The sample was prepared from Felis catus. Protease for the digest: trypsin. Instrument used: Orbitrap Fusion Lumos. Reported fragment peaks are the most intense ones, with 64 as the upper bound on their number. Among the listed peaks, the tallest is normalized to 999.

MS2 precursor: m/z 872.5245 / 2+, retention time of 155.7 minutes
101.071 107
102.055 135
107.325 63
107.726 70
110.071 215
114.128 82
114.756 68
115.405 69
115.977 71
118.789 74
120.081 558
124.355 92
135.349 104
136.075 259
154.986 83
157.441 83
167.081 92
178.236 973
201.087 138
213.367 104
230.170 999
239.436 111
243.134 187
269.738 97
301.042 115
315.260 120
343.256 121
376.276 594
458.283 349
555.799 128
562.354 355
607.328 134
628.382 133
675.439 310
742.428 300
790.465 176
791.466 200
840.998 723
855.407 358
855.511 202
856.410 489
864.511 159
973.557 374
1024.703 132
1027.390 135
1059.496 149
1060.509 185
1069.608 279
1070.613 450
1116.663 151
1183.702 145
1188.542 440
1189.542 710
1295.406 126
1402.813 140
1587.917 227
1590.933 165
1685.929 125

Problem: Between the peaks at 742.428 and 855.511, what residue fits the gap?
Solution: The residue mass of leucine or isoleucine (L/I) is 113.084, which matches the gap of 113.083.

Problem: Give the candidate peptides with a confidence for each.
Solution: (tmt)-LDGLNLVDIWK(tmt)
Probability correct: 99%
Competing matches: -

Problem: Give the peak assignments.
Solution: 230.170 = cleaved tag, 315.260 = a1, 343.256 = b1, 376.276 = y1, 458.283 = b2, 562.354 = y2, 628.382 = b4, 675.439 = y3, 742.428 = b5, 790.465 = y4, 855.511 = b6, 1069.608 = b8, 1116.663 = y7

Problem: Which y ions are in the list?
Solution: y1, y2, y3, y4 and y7.

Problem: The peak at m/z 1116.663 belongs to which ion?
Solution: The peak at m/z 1116.663 is the ion y7, which here means the last 7 residues (NLVDIWK), charge 1+.

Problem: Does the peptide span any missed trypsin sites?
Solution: No missed cleavages.

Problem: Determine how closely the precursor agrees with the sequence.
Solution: Theoretical m/z 872.5241; mass error +0.5 ppm.